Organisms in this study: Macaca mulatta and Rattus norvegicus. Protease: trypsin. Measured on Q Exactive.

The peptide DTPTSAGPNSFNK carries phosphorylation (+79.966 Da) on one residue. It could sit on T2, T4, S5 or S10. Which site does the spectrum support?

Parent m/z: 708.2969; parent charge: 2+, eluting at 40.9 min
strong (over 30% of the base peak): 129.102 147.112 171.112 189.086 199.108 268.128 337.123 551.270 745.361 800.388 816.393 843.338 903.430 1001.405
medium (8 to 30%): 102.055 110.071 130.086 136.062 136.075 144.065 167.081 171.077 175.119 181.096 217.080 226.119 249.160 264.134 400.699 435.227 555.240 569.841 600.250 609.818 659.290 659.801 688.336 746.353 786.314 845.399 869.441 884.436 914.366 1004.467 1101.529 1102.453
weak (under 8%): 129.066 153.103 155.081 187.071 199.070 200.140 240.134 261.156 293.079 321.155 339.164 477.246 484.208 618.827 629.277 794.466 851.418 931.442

The modification resides on S10; written in full, DTPTSAGPNS[Phospho]FNK. y6 at 786.314, y7 at 843.338 and y8 at 914.366 will fit S10 but will not fit S5. y6 at 786.314, y7 at 843.338 and y9 at 1001.405 can be matched with the modification on S10, but not with it on T4. Take y6 at 786.314, y7 at 843.338 and y9 at 1001.405: this evidence fits S10 and not T2.

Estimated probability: 99%
Annotation: y1-H2O (129.102) | y1-NH3 (130.086) | y1 (147.112) | a2 (189.086) | b2-H2O (199.070) | b2 (217.080) | int AGP (226.119) | y2 (261.156) | y4-H3PO4 (477.246) | b5-H2O (484.208) | y11-H3PO4²⁺ (551.270) | b6-H2O (555.240) | y11²⁺ (600.250) | y6-H3PO4 (688.336) | y7-H3PO4 (745.361) | y6 (786.314) | y8-H3PO4 (816.393) | y7 (843.338) | y9-H3PO4 (903.430) | y8 (914.366) | y9 (1001.405) | y10-H3PO4 (1004.467) | y11-H3PO4 (1101.529) | y10 (1102.453)